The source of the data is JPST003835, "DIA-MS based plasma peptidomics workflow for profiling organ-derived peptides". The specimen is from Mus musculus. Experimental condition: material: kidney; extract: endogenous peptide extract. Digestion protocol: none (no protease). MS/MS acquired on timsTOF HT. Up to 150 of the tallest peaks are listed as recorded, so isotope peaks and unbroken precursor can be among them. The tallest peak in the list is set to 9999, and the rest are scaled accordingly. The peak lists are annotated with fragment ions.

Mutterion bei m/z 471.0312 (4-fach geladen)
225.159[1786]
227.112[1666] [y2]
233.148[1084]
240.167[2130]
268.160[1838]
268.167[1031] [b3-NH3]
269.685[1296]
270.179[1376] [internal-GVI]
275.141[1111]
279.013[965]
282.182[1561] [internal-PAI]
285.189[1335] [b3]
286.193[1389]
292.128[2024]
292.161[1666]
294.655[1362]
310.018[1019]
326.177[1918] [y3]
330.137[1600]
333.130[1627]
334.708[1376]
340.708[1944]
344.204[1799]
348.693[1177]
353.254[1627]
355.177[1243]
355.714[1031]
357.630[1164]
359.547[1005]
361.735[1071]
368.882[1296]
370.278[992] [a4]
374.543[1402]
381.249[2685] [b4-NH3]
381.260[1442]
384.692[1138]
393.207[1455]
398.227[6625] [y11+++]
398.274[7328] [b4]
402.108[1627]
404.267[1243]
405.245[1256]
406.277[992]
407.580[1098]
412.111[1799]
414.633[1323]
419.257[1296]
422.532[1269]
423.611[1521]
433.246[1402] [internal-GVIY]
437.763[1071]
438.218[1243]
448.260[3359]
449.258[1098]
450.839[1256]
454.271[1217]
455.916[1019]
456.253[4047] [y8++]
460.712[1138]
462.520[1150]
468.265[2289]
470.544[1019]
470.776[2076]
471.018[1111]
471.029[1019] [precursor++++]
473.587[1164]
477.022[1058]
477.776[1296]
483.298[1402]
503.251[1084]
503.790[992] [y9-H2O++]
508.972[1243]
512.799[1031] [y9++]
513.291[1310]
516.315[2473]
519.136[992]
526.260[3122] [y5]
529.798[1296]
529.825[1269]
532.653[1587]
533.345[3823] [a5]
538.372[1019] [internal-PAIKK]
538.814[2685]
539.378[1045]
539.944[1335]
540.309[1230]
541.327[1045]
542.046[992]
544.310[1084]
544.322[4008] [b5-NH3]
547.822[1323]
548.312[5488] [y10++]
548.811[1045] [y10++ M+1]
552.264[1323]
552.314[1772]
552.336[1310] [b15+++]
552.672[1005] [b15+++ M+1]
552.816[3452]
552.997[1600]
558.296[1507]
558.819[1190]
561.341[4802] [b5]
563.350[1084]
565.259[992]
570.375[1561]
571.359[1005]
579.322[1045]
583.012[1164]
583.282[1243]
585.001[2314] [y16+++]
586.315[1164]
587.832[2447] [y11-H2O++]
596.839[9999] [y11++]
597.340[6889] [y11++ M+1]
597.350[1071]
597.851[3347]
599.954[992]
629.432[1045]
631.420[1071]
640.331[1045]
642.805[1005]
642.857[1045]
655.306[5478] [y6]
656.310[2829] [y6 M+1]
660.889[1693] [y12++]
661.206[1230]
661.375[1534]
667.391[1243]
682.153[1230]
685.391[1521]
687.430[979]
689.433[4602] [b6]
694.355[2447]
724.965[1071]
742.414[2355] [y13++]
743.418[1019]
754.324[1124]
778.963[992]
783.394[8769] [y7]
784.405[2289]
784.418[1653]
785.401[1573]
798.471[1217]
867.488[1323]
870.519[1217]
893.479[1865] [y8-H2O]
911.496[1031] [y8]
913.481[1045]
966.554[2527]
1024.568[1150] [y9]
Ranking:
* KGVIYKPAIKKEAEVHA, probability 99%
Mods: none; Chemical formula: C87H145N23O23; Intensity explained: 41%; Bonds covered: 13 of 16; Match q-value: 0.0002; Protein's organism: Mus musculus